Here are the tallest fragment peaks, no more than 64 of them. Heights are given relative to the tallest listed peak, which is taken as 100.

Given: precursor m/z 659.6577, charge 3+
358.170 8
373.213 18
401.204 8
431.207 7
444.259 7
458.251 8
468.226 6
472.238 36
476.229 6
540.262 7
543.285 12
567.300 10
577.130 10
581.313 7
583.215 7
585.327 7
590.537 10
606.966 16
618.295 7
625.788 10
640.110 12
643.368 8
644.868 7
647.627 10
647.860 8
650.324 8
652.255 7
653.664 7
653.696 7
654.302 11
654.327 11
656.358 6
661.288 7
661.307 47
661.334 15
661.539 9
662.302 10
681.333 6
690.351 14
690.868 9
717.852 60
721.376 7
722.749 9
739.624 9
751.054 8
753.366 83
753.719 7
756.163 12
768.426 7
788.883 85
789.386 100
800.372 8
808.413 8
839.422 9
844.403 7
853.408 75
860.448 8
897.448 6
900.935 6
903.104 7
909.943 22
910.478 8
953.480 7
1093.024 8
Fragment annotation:
401.204 → b4
468.226 → y8²⁺
472.238 → b5
543.285 → b6
606.966 → y17³⁺
625.788 → y11²⁺
650.324 → y6
653.664 → parent-H2O³⁺
656.358 → b7
661.307 → y12²⁺
717.852 → y13²⁺
753.366 → y14²⁺
788.883 → y15²⁺
789.386 → y7-NH3
844.403 → y16-H2O²⁺
853.408 → y16²⁺
900.935 → y17-H2O²⁺
909.943 → y17²⁺
953.480 → y18²⁺
Possible sequences: {"ASLEAAIADAEQ(+0.98)RGEM(+15.99)AVK": "90%"}
Elemental formula: C81H137N23O32S
Calculated mass: 1975.9521 Da
Error: -0.4 ppm
Cleavages seen: 10 of 18
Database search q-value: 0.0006
Order not shown by the fragments: D9-E11, Q12-R13, G14-K19

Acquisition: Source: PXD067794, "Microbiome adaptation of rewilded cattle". Taxonomy: Bos taurus. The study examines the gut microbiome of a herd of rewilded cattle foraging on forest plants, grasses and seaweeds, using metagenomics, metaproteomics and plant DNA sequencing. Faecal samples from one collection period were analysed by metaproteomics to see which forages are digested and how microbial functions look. The sample: material: feces; setting: rewilded free-ranging herd, forest and coastal foraging; extract: microbial cell protein, in-gel tryptic digest. The peptides come from proteins digested with trypsin. The data come from timsTOF Pro.